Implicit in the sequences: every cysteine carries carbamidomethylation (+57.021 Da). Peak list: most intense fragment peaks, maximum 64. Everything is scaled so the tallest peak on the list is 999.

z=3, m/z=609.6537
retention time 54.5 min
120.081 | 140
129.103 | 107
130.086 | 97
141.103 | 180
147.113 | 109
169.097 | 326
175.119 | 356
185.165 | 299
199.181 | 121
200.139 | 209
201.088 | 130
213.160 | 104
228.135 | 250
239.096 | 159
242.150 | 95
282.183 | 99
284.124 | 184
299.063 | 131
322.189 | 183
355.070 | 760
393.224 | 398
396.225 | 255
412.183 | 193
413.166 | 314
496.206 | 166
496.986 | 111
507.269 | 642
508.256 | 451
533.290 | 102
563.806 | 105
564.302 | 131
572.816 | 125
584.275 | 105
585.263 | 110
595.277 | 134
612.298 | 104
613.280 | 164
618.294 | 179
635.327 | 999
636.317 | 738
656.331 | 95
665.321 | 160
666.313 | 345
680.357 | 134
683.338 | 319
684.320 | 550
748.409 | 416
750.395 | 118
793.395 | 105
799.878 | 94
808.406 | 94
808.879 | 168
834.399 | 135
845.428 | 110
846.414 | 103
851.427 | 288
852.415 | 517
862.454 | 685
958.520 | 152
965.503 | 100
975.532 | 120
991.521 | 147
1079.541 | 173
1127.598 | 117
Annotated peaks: 175.119 -> y1 +R, 322.189 -> y2 +F, 393.224 -> y3 +A, 507.269 -> y4 +N, 635.327 -> y5 +Q, 748.409 -> y6 +L, 862.454 -> y7 +N, 975.532 -> y8 +L, 169.097 -> b2 +AP, 684.320 -> b7, 852.415 -> b9 +PA, 965.503 -> b10 +L, 1079.541 -> b11 +N, 618.294 -> y5-17, 845.428 -> y7-17, 958.520 -> y8-17, 563.806 -> y10-17^2+, 666.313 -> b7-18, 834.399 -> b9-18, 141.103 -> a2, 200.139 -> LN-28 internal, 228.135 -> LN internal, 242.150 -> LQ internal, 282.183 -> PAL internal, 284.124 -> PGE internal, 396.225 -> PALN internal, 413.166 -> PGEQ[Deamidated] internal, 613.280 -> PGEQ[Deamidated]TV internal, 120.081 -> imm F
Plausible peptides:
* APGEQ[Deamidated]TVPALNLQNAFR | strong
PTMs: deamidation on Q5
Calculated mass: 1825.9323 Da
Precursor error: +3.8 ppm
Bond coverage: 10 of 16
Organism: Homo sapiens
Neutral mass: 1825.939 Da

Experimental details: This sample is of Homo sapiens origin. The enzyme used for digestion was trypsin. Fragmentation mode: HCD.